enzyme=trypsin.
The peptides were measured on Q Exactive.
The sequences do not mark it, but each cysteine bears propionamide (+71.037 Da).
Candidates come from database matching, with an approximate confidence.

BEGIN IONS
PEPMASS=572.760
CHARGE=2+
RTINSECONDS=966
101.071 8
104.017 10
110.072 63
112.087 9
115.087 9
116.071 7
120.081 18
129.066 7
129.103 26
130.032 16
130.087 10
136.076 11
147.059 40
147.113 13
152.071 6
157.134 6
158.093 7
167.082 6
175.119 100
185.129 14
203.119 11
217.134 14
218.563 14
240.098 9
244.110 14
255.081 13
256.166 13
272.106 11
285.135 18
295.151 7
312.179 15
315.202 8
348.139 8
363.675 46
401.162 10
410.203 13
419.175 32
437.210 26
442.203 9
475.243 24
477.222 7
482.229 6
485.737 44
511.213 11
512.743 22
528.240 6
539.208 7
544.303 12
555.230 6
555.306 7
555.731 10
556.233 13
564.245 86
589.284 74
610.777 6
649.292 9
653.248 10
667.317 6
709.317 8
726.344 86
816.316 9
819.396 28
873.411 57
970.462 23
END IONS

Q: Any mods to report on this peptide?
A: No modification to report.

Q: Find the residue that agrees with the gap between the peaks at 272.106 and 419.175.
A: The residue mass of phenylalanine (F) is 147.068, which matches the gap of 147.069.

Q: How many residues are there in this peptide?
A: Its length is 8 residues.

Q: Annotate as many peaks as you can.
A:
ion	m/z
y1+	175.119
y5+	726.344
parent-NH3++	564.245
y4+	589.284
imm. H	110.072
y6+	873.411
y5++	363.675
y7++	485.737
a1+	147.059
b3+	419.175
y6++	437.210
y3+	475.243
y7+	970.462
int(FH)	285.135
imm. F	120.081
y2+	312.179
a2+	244.110
b4+	556.233
imm. Y	136.076
b2+	272.106
b3-H2O+	401.162
b5-NH3+	653.248
b6-NH3+	816.316
imm. R-NH3	112.087
y5-NH3+	709.317
y1-NH3+	158.093
y7-NH3++	477.222
a4+	528.240

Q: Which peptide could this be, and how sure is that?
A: CPFHNYHR
Assignment confidence: 0.99

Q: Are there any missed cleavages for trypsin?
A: No, none.

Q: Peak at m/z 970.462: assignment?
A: m/z 970.462 = y7+; the last 7 residues (PFHNYHR), charge 1+.

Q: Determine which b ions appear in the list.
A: b2, b3 and b4.